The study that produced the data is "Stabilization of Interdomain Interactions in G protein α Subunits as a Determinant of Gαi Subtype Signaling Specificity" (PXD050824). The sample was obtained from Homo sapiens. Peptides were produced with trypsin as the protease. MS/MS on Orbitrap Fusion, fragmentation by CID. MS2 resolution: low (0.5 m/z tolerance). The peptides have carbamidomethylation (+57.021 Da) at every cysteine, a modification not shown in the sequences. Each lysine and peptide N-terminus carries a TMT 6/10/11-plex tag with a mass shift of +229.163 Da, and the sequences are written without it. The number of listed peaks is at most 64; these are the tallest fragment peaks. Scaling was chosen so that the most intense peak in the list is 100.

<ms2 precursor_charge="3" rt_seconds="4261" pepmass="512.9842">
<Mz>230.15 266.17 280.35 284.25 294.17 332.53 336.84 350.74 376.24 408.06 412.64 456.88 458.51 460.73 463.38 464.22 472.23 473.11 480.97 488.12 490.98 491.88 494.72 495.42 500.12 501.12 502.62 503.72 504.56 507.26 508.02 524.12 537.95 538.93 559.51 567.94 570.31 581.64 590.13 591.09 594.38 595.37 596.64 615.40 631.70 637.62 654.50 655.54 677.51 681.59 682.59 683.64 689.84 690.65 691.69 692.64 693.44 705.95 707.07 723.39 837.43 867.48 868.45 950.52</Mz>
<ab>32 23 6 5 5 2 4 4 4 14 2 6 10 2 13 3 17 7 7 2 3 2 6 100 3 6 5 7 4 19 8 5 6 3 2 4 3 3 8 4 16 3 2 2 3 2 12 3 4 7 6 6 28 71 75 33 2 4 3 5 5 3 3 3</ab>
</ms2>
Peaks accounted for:
m/z 376.24: y(1)
m/z 463.38: y(2)
m/z 594.38: y(3)
m/z 723.39: y(4)
m/z 837.43: y(5)
m/z 950.52: y(6)
m/z 408.06: b(3)(2+)
m/z 472.23: b(4)(2+)
m/z 559.51: a(1)
m/z 507.26: precursor-H2O(3+)
m/z 464.22: y(2) isotope
m/z 595.37: y(3) isotope
Leading candidate: KINEMSK, 0.90
Theoretical neutral mass: 1535.9314 Da
Intensity explained: 15%
Bonds covered: 6 of 6
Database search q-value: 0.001
Organism: Homo sapiens
Precursor neutral mass: 1535.931 Da